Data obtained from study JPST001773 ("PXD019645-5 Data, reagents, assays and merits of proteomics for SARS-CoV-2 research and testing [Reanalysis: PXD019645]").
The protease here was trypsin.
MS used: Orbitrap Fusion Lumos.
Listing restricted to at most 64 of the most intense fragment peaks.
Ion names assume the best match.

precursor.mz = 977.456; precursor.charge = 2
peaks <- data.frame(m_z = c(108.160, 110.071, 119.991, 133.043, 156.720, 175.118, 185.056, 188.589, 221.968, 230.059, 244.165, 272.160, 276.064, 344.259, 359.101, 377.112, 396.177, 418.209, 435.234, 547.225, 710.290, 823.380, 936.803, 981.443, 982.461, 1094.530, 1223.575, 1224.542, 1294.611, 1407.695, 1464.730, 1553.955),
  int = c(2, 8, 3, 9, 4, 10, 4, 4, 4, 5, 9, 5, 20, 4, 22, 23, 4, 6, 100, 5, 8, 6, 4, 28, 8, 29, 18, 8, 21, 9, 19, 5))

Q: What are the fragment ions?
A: 175.12 -> y1 +R, 435.23 -> y3 +PY, 710.29 -> y5 +C(cam)D, 823.38 -> y6 +I, 981.44 -> y8 +GT, 1094.53 -> y9 +L, 1223.58 -> y10 +E, 1294.61 -> y11 +A, 1407.70 -> y12 +L, 1464.73 -> y13 +G, 276.06 -> b2 +C(cam)D, 377.11 -> b3 +T, 547.23 -> b5 +LG, 418.21 -> y3-NH3, 359.10 -> b3-H2O, 133.04 -> a1, 272.16 -> internal TLG

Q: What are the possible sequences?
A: C(cam)DTLGLAELGTIC(cam)DPYR
Conf.: near certain

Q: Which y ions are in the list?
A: y1, y3, y5, y6, y8, y9, y10, y11, y12 and y13.

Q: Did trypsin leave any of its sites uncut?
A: None.